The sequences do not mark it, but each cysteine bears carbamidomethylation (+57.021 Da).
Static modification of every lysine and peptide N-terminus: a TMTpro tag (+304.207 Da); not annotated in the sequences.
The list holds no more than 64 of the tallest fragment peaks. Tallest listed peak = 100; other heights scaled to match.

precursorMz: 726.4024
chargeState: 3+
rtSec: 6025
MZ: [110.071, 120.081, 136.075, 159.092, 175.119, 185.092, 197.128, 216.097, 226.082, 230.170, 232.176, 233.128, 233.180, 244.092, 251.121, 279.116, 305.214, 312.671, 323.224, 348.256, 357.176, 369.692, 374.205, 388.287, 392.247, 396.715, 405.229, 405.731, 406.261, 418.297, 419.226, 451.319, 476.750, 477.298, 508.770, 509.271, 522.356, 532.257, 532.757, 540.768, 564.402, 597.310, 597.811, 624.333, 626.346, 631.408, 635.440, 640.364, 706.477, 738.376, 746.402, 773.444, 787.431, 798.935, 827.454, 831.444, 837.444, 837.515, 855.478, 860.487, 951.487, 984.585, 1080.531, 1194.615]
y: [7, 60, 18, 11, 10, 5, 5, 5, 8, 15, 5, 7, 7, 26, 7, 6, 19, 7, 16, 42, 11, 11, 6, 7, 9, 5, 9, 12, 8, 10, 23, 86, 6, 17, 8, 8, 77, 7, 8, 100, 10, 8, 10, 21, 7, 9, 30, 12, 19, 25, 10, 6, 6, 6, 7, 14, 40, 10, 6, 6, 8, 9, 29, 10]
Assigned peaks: 451.319 y1, 522.356 y2, 635.440 y3, 706.477 y4, 837.515 y5, 984.585 y6, 406.261 b1, 477.298 b2, 624.333 b3, 738.376 b4, 837.444 b5, 951.487 b6, 1080.531 b7, 773.444 b5-CH4SO, 216.097 int NE-CO, 226.082 int NE-H2O, 244.092 int NE, 251.121 int FM-CO, 279.116 int FM, 357.176 int NEI, 120.081 F immonium, 305.214 cleaved tag
Candidate sequences:
1) TAM[Oxidation]NVNEIFMAIAK (0.90)
Modifications: oxidation on M3
Formula: C84[13C]14H163N19[15N]4O27S2
Theoretical neutral mass: 2176.1881 Da
Precursor neutral mass: 2176.185 Da
Order not fixed by the main ion series: none

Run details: Species sampled: Homo sapiens. enzyme=trypsin. Instrument: Orbitrap Exploris 480; fragmentation: HCD.